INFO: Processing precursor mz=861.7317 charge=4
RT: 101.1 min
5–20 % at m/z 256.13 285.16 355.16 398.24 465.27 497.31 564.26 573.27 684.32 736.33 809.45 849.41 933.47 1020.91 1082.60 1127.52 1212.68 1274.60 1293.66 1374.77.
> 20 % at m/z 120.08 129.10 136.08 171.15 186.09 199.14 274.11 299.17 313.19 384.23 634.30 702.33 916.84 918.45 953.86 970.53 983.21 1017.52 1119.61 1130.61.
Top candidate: VVNALAQPIDGKGQIPASEFRLIESPAPGIISR
Estimated probability: 60%
Fragment assignments:
120.08	F immonium
171.15	a2
186.09	int(NA)
199.14	b2
256.13	int(PAS)
285.16	int(VNA)
299.17	int(NAL)
313.19	b3
384.23	b4
398.24	int(VNAL)
497.31	b5
916.84	y26+++
970.53	y18++
983.21	y28+++
1020.91	y29+++
1082.60	y31+++
1119.61	y21++
1374.77	y26++

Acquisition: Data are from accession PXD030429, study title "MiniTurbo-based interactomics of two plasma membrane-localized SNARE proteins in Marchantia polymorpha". Species sampled: Marchantia polymorpha. The digesting enzyme was trypsin. These are HCD spectra acquired on Q Exactive.